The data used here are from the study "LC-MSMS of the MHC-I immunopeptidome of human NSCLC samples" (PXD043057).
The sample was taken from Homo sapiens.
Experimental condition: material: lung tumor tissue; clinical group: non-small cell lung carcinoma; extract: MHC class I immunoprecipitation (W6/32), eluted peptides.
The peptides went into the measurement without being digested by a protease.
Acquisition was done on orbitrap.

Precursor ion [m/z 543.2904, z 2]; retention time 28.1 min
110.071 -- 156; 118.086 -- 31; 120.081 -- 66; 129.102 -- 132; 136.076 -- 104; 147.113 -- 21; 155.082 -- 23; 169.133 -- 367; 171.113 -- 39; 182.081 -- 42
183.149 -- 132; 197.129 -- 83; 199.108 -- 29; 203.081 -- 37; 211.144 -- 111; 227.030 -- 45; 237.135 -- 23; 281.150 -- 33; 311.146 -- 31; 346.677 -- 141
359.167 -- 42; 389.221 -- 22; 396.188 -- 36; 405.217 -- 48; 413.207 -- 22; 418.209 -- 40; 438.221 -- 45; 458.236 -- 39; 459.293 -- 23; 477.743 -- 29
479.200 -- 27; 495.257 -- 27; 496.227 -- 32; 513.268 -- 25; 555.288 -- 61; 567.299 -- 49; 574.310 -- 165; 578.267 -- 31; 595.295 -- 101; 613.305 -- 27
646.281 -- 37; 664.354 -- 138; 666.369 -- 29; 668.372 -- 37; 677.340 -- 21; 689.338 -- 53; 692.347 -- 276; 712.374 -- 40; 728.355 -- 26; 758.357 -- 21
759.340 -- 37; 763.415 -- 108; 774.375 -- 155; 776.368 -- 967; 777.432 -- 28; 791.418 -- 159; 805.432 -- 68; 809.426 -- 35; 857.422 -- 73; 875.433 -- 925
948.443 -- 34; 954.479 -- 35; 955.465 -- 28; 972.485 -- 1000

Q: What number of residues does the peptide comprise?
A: Number of residues: 9.

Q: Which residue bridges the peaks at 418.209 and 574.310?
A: Observed 156.101, residue mass 156.101, matched to arginine (R).

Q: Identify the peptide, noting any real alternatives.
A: {"LPVSDRHVY": 0.99}

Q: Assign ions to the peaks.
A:
  110.07 imm H
  136.08 imm Y
  169.13 int. PV-CO
  182.08 y1
  183.15 a2
  197.13 int. PV
  211.14 b2
  237.14 int. HV
  281.15 y2
  359.17 int. SDR
  418.21 y3
  438.22 y7^2
  458.24 int. VSDR
  477.74 y8-H2O^2
  496.23 int. SDRH
  555.29 int. PVSDR
  574.31 y4
  668.37 b6
  689.34 y5
  692.35 int. PVSDRH
  758.36 y6-H2O
  759.34 y6-NH3
  776.37 y6
  777.43 a7
  805.43 b7
  857.42 y7-H2O
  875.43 y7
  954.48 y8-H2O
  955.47 y8-NH3
  972.49 y8

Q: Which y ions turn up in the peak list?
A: y1, y2, y3, y4, y5, y6, y7 and y8.

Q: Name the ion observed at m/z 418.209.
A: What appears at m/z 418.209 is y3, namely the last 3 residues (HVY), charge 1+.